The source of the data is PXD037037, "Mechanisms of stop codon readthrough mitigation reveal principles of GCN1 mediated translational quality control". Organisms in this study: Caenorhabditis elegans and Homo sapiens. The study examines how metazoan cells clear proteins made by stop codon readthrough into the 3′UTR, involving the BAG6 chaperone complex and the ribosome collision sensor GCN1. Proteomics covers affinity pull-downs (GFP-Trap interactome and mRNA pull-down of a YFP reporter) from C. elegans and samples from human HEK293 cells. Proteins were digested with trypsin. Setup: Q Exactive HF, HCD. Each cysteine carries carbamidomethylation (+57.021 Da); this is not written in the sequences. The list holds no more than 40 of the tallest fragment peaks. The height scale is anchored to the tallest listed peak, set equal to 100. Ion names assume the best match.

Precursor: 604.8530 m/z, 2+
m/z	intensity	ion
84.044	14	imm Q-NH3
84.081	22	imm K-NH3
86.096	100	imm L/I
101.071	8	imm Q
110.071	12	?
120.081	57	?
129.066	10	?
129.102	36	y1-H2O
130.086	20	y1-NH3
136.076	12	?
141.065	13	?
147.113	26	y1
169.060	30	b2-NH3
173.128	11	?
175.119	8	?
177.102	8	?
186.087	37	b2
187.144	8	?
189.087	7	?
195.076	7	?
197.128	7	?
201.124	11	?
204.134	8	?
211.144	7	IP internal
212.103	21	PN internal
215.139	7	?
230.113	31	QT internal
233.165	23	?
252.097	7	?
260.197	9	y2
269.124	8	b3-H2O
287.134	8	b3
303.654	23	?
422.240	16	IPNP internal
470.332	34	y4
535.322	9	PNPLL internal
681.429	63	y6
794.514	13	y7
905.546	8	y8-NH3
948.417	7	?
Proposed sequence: GQTQIPNPLLK
Posterior probability: 99%
Competing matches: none
Mods: none
Molecular formula: C54H93N15O16
Calculated monoisotopic mass: 1207.6925 Da
Precursor error: -0.8 ppm
Share of listed intensity explained: 68%
Cleavages seen: 7 of 10
Protein: Transcription termination factor 4, mitochondrial (MTERF4, Q7Z6M4)
Protein positions: 281-291
Precursor neutral mass: 1207.691 Da
Order not fixed by the main ion series: G1-Q2, P6-N7, P8-L9